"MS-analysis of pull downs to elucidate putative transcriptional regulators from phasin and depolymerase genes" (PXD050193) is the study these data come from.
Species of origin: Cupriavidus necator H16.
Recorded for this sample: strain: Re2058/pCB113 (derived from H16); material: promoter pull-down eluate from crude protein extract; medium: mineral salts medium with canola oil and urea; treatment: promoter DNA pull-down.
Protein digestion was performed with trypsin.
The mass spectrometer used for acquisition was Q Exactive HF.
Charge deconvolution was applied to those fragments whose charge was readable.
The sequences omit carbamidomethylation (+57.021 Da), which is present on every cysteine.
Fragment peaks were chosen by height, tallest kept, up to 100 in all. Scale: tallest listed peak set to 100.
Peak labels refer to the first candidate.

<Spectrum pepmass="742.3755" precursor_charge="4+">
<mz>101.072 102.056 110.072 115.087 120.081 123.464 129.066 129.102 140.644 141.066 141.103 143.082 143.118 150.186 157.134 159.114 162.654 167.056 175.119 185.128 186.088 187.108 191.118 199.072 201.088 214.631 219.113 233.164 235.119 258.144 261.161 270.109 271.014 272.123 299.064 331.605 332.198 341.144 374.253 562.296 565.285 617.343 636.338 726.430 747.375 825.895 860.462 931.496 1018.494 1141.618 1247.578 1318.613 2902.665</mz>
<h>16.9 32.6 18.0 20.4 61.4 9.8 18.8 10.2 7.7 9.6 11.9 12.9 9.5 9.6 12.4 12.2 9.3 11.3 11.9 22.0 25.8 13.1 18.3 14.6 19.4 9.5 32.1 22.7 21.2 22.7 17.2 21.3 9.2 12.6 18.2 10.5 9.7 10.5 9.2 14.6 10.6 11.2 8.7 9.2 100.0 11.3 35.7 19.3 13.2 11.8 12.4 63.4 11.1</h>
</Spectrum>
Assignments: y3 +ARK = 374.25 | y5 +NE = 617.34 | y8 +CQL = 1018.49 | y10 +ND = 1247.58 | y11 +A = 1318.61 | b2 +HP = 235.12 | b5 +VVE = 562.30 | b7 +GQ = 747.38 | b8 +L = 860.46 | b9 +A = 931.50 | y1-H2O = 129.10 | internal-SVA = 258.14 | internal-AAE = 272.12 | internal-AFI = 332.20 | imm(Q) = 101.07 | imm(E) = 102.06 | imm(H) = 110.07 | imm(F) = 120.08
Peptide: HPVVEGQLAAESVAFIANDCQLNEARK, probability 0.90
Monoisotopic mass: 2965.4716 Da; Matched intensity: 49%; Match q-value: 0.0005; Source protein: DNA mismatch repair protein MutS (mutS, Q0KCC0); Precursor neutral mass: 2965.473 Da